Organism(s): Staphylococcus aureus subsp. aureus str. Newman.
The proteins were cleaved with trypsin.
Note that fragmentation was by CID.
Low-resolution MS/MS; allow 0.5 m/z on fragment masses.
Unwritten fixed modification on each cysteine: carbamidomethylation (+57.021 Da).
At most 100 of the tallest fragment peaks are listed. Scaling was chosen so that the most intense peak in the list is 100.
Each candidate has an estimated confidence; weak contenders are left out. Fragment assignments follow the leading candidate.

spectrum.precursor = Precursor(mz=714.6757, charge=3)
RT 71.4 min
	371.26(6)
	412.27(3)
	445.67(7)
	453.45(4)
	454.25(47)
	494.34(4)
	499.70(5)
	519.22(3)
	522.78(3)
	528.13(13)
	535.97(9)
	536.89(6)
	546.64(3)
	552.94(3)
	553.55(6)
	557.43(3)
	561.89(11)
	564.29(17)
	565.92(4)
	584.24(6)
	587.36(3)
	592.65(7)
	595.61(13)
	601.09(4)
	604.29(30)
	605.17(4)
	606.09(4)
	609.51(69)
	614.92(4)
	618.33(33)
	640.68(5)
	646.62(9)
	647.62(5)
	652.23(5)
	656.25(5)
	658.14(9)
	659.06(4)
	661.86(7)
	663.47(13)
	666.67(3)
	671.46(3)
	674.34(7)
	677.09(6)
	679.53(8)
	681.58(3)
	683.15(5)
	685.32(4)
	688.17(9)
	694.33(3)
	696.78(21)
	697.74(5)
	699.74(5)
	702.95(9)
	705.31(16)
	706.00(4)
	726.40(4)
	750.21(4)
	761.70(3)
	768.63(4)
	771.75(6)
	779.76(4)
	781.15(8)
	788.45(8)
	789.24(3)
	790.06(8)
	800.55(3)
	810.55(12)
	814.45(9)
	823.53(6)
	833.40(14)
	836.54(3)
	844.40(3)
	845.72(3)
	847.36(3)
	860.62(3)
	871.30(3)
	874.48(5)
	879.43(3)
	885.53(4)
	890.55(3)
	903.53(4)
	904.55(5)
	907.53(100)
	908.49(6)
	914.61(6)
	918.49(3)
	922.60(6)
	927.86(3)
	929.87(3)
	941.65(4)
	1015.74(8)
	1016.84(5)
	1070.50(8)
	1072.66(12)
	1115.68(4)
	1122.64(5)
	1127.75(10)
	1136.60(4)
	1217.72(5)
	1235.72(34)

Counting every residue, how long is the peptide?
19 residues.

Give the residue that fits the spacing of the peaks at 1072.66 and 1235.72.
Between the peaks lies a gap of 163.06, matching tyrosine (Y), for which the residue mass is 163.06.

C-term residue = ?
The residue is lysine (K).

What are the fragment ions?
y5+ 564.29
y6+ 663.47
y7+ 810.55
y8+ 907.53
y8++ 454.25
y9++ 535.97
y10+ 1127.75
y11++ 614.92
y15++ 836.54
b6+ 671.46
b7+ 800.55
b8+ 914.61
b9+ 1015.74
b10+ 1072.66
b11+ 1235.72
b11++ 618.33
b14++ 790.06
b15++ 833.40
b10-H2O++ 528.13
b11-H2O++ 609.51
b12-H2O++ or y17+++ 658.14
y8+ iso1 908.49
b9+ iso1 1016.84

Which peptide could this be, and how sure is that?
* VAHYISENTGYPFVSSENK	0.99

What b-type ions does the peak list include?
b6, b7, b8, b9, b10, b11, b14 and b15.

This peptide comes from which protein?
Fumarate hydratase class II (fumC, P64172), residues 244 to 262.